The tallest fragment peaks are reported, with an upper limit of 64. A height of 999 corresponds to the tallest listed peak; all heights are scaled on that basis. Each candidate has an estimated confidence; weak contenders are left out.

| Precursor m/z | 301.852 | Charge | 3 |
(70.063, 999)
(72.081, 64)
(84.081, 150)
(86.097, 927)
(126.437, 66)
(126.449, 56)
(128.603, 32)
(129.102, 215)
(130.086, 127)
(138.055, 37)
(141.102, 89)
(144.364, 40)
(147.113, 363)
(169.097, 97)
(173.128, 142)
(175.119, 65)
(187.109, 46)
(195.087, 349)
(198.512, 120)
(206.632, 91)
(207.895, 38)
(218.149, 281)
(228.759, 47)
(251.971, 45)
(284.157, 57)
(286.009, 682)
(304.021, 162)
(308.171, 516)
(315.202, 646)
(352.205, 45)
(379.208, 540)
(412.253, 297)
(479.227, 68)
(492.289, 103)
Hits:
1. GHLALPPAK, near certain
PTMs: none
Elemental formula: C42H70N12O10
Matched intensity: 63%
Observed mass: 902.534 Da
Peak assignments:
* 84.08 = immonium K-17
* 86.10 = immonium L/I
* 129.10 = y1-18
* 130.09 = y1-17
* 141.10 = int. PA-28
* 147.11 = y1
* 169.10 = int. PA
* 195.09 = b2
* 206.63 = y4(2+)
* 218.15 = y2
* 308.17 = b3
* 315.20 = y3
* 379.21 = b4
* 412.25 = y4
* 492.29 = b5

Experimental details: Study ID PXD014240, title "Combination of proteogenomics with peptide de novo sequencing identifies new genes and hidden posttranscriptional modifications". Species sampled: Sordaria macrospora. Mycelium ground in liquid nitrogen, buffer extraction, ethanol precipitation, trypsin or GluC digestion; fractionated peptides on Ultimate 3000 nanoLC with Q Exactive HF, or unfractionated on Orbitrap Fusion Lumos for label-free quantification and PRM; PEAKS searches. Experimental condition: strain: R19027 (wild type); genotype: wild type; genome: PRJNA391581; material: mycelium; time: 7 days; medium: BMM liquid medium; method: trypsin digestion, pH 8. Digested with trypsin.